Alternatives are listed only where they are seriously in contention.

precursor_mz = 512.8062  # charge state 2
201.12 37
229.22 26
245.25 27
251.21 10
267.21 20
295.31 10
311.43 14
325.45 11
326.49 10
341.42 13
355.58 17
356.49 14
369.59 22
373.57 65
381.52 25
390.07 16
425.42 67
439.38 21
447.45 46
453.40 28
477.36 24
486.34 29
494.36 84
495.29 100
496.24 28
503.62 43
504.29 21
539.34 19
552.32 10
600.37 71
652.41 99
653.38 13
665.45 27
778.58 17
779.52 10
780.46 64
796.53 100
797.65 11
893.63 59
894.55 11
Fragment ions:
y7	796.53
b6	652.41
y5	600.37
b4	425.42
b7	780.46
b8	893.63
precursor-H2O²⁺	503.62
a2	201.12
y4	486.34
y2	245.25
b2	229.22
b5	539.34
y7-H2O	778.58
b6 iso1	653.38
b8 iso1	894.55
y7 iso1	797.65
Peptide: DIPVNLQLL
Match probability: 0.99
Modifications: none
Formula: C47H81N11O14
Precursor mass error: +1.4 ppm
Share of listed intensity explained: 52%
Protein: NAD(P)H-quinone oxidoreductase chain 4-1 (ndhD1, P32421)
Species: Synechocystis sp.
Neutral mass: 1023.598 Da
Peptide ends: one end was not made by the enzyme
Residues the ladder does not order: D1-I2, P3-V4

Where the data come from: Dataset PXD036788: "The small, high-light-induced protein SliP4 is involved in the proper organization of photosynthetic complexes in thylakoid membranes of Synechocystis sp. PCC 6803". Material from Synechocystis sp. PCC 6803 was analysed. The proteins were cleaved with trypsin. The measurements were made on LTQ Orbitrap Velos. Expect fragment mass errors of up to 0.5 m/z.